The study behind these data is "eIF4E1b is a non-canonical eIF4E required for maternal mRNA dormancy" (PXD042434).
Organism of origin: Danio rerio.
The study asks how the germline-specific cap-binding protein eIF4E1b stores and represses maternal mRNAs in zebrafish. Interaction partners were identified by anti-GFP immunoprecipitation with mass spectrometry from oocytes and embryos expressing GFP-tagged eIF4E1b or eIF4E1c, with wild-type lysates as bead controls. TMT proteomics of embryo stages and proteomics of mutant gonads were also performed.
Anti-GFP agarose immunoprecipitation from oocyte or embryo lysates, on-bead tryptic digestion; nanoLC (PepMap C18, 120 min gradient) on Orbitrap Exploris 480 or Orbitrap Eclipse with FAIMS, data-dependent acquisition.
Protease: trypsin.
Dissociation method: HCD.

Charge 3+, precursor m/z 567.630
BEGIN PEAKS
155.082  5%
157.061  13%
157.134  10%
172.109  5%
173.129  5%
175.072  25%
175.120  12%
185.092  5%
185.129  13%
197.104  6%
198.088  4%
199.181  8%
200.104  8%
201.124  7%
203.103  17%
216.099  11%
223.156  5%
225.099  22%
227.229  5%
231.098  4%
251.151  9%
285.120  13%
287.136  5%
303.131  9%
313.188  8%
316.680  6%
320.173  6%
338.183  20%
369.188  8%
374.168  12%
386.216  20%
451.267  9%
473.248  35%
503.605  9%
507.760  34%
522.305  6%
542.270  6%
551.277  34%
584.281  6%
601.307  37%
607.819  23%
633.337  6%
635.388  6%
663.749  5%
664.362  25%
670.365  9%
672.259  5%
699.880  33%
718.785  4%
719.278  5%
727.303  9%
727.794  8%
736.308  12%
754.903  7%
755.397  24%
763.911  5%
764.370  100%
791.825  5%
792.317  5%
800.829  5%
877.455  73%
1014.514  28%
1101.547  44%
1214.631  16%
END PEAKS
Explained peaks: y1 +R = 175.120, y3 +PN = 386.216, y4 +S = 473.248, y5 +Q = 601.307, y6 +Y = 764.370, y7 +L = 877.455, y8 +H = 1014.514, y8++ = 507.760, y9 +S = 1101.547, y9++ = 551.277, y10 +L = 1214.631, y10++ = 607.819, y11++ +L = 664.362, y12++ +A = 699.880, y13++ +Q = 763.911, b2 +SS = 175.072, b3 +Q = 303.131, b4 +A = 374.168, y3-NH3 = 369.188, y5-NH3 = 584.281, y13-H2O++ = 754.903, y13-NH3++ = 755.397, b2-H2O = 157.061, b3-H2O = 285.120, AL-CO internal = 157.134, QA-CO internal = 172.109, LS-CO internal = 173.129, SP internal = 185.092, AL internal = 185.129, SH-CO internal = 197.104, SQ-H2O internal = 198.088, QA internal = 200.104, LS internal = 201.124, SQ internal = 216.099, HL-CO internal = 223.156, SH internal = 225.099, HL internal = 251.151, SQA internal = 287.136, QAL internal = 313.188, LSH-H2O internal = 320.173, LSH internal = 338.183, LLSH internal = 451.267, HLYQ internal = 542.270
Peptide: SSQALLSHLYQSPNR
Match probability: 99%
Alternatives: none
Elemental formula: C73H117N23O24 | Calculated monoisotopic mass: 1699.8642 Da | Explained intensity: 85% | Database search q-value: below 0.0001 | Species: Danio rerio | Residues the ladder does not order: P13-N14